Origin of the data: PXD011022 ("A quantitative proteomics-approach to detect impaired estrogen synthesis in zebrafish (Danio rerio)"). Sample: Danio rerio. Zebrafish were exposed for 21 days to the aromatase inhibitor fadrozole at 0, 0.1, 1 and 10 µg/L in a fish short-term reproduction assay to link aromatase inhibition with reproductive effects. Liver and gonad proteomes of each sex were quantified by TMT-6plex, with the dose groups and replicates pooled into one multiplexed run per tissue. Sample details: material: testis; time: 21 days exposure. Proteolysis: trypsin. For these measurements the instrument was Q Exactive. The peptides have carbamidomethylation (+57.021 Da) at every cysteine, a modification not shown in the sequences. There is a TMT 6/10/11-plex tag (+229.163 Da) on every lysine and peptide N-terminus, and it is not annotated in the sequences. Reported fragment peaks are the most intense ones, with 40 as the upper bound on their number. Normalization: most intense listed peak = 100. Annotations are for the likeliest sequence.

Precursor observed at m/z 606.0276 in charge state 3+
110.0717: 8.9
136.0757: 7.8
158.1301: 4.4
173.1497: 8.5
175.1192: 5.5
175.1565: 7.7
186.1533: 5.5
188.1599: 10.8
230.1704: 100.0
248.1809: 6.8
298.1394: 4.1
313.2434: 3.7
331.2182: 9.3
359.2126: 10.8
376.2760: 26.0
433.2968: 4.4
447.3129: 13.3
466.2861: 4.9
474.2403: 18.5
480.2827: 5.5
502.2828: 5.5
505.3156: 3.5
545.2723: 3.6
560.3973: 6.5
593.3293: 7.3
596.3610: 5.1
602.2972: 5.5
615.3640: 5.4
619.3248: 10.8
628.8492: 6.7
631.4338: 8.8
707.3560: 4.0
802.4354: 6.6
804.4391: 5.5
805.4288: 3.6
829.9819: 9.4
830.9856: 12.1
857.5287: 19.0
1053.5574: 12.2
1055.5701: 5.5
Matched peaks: 230.1704 intact tag, 298.1394 internal-PEA, 331.2182 a1, 359.2126 b1, 376.2760 y1, 447.3129 y2, 474.2403 b2, 480.2827 b5++, 545.2723 b3, 560.3973 y3, 593.3293 b7++, 602.2972 b4, 628.8492 b8++, 631.4338 y4, 857.5287 y6
Potential peptides:
#1 EDAGKPEALAK (99%)
Modified residues: only the fixed ones; Elemental formula: C72[13C]12H141N16[15N]3O24; Monoisotopic mass: 1815.0710 Da; Cleavages seen: 9 of 10; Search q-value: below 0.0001; Protein's organism: Danio rerio; Residues the ladder does not order: P6-E7